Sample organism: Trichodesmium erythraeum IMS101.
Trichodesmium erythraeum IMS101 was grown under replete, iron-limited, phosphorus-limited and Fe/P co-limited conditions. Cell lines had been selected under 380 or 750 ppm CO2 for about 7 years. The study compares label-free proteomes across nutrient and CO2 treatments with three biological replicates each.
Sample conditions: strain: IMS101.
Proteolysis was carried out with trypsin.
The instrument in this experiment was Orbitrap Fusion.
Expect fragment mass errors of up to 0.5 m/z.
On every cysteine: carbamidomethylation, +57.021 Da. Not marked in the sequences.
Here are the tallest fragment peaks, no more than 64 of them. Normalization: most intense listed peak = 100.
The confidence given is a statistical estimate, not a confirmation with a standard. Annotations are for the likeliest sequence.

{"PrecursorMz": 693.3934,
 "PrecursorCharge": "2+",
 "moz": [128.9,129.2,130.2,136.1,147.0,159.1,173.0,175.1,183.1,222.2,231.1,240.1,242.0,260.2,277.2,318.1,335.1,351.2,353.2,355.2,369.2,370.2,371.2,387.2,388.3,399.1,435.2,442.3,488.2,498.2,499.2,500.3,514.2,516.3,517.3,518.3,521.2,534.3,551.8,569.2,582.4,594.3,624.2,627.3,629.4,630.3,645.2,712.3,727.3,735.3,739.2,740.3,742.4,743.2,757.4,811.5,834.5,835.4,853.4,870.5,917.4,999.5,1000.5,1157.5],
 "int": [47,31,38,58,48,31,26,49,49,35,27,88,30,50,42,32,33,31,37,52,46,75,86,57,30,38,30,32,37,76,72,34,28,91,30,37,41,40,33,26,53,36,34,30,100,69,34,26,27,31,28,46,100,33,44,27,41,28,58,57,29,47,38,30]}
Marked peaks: y1 +K at 147.0; y2 +L at 260.2; y4 +QQ at 516.3; y5 +L at 629.4; y6 +L at 742.4; y7 +Q at 870.5; y8 +E at 999.5; b2 +[Gln->pyro-Glu]-QK at 240.1; b3 +F at 387.2; b6 +EQL at 757.4; b3-H2O at 369.2; b4-H2O at 498.2; b5-NH3 at 627.3; b6-H2O at 739.2; b3-NH3 or y3-H2O at 370.2; y4 isotope at 517.3
Interpretation: [Gln->pyro-Glu]-QKFEQLLQQLK [99%]
Molecular formula: C64H104N16O18 | Theoretical neutral mass: 1384.7715 Da | Matched intensity: 34% | Cleavages seen: 8 of 10 | Protein's organism: Trichodesmium erythraeum | Precursor neutral mass: 1384.772 Da